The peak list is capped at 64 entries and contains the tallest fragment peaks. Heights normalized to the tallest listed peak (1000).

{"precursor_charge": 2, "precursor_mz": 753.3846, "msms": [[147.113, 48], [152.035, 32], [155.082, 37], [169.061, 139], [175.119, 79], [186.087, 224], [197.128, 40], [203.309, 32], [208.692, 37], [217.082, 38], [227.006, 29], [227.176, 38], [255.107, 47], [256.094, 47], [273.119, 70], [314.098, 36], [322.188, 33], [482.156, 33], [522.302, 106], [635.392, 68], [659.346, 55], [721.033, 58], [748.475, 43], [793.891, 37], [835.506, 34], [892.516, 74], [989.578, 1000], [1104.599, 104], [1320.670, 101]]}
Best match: GQSEDPGSLLSLFR
Reliability: 99%
Modifications: none; Monoisotopic mass: 1504.7522 Da; Error: +1.6 ppm; Explained intensity: 84%; Bond coverage: 11 of 13; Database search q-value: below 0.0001; Protein: Amino acid transporter heavy chain SLC3A2 (SLC3A2, P08195); Protein positions: 511-524; Species: Homo sapiens; Order taken from the database: G1-Q2, S11-L12
Fragment annotation: 175.119 [y1]; 322.188 [y2]; 522.302 [y4]; 635.392 [y5]; 748.475 [y6]; 835.506 [y7]; 892.516 [y8]; 989.578 [y9]; 1104.599 [y10]; 1320.670 [y12]; 186.087 [b2]; 273.119 [b3]; 169.061 [b2-NH3]; 255.107 [b3-H2O]; 256.094 [b3-NH3]; 155.082 [internal PG]; 217.082 [internal SE]; 227.176 [internal LL]

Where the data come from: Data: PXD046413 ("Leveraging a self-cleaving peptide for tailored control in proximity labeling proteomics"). The sample material stems from Homo sapiens. Sample conditions: material: cells; extract: streptavidin pull-down of biotinylated proteins. For digestion, trypsin was used. Instrument used: Q Exactive HF. Note that fragments of known charge are reported as if singly charged.